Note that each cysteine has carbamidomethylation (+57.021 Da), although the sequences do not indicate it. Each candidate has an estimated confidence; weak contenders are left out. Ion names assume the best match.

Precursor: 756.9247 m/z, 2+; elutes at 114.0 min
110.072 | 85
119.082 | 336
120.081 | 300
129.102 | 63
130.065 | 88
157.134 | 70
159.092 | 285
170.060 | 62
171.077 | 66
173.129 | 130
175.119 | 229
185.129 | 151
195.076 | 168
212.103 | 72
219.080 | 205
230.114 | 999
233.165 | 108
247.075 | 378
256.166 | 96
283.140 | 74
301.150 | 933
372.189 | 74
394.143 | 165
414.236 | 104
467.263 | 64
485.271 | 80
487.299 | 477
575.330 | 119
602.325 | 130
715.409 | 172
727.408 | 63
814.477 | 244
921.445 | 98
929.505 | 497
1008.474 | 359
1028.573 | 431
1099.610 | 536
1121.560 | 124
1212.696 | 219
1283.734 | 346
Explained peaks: y1 +R at 175.119 | y5 at 487.299 | y6 +D at 602.325 | y7 +L at 715.409 | y8 +V at 814.477 | y9 +D at 929.505 | y10 +V at 1028.573 | y11 +A at 1099.610 | y12 +L at 1212.696 | y13 +A at 1283.734 | b2 +TQ at 230.114 | b3 +A at 301.150 | b4 +L at 414.236 | b5 +A at 485.271 | b2-H2O at 212.103 | b3-H2O at 283.140 | b5-H2O at 467.263 | int AL-CO at 157.134 | int AL at 185.129 | int ALA at 256.166
Suggested sequence: TQALAVDVLDAGALR
Match probability: 0.99
Modifications: none; Molecular formula: C65H113N19O22; Precursor mass error: +2.7 ppm; Backbone bonds with an ion: 10 of 14; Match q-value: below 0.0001; Source protein: Importin subunit alpha (CHLRE_02g094350v5, A0A2K3E1G3); Position in protein: 374-388; Residues whose order the peaks leave open: T1-Q2, A11-L14
Another precursor seems to contribute: DMFISSSGDWTIR (2+), giving b2 at 247.075 | b3 at 394.143 | y4 at 575.330 | y8 at 921.445 | y9 at 1008.474 | y10 at 1121.560

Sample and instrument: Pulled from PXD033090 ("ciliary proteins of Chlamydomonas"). This one is from Chlamydomonas reinhardtii. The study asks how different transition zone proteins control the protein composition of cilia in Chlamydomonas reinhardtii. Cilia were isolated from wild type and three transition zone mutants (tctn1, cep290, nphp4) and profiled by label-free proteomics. The sample: strain: 21gr (CC-1690, mt+); genotype: wild type; material: cilia. Cleaved with trypsin. MS/MS on Q Exactive HF, fragmentation by HCD.